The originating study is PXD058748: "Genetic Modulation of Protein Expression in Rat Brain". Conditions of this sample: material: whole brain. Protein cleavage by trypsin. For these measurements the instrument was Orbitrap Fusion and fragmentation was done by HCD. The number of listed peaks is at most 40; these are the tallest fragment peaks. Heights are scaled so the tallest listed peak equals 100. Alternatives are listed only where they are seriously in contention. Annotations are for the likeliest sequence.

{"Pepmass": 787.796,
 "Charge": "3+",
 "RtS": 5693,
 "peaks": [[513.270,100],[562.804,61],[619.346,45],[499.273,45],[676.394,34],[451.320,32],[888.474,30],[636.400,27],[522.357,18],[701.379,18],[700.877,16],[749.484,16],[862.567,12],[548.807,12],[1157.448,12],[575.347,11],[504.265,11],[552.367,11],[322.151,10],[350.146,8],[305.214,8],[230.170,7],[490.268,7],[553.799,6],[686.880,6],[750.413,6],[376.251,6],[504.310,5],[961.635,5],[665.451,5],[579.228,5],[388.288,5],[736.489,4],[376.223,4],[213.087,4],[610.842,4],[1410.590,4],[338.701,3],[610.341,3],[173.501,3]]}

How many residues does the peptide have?
It contains 16 residues.

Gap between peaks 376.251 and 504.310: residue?
The match is glutamine (Q): gap 128.059, residue mass 128.059.

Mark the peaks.
y1 +K(tmtpro) 451.320
y2 +A 522.357
y3 +N 636.400
y4 +L 749.484
y5 +L 862.567
y6 +V 961.635
b1 +(tmtpro)-A 376.251
b2 +Q 504.310
b3 +A 575.347
b4 +T 676.394
b6 +PD 888.474
b7(2+) +H 513.270
b8(2+) +V 562.804
b9(2+) +L 619.346
b10(2+) +Y 700.877
b11(2+) +V 750.413
b7-H2O(2+) 504.265
b8-H2O(2+) 553.799
b9-H2O(2+) 610.341
internal PD 213.087
internal PDH 350.146
internal VLY 376.223
intact tag 305.214
b9-H2O(2+) isotope 610.842
b10(2+) isotope 701.379

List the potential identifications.
(tmtpro)-AQATPDHVLYVLLNAK(tmtpro) (confidence 0.99)

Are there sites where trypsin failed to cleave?
No, none.

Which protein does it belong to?
Disco-interacting protein 2 homolog B (Dip2b, A0ABK0M0J6), residues 1041 to 1056.

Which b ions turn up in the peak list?
b1, b2, b3, b4, b6, b7, b8, b9, b10 and b11.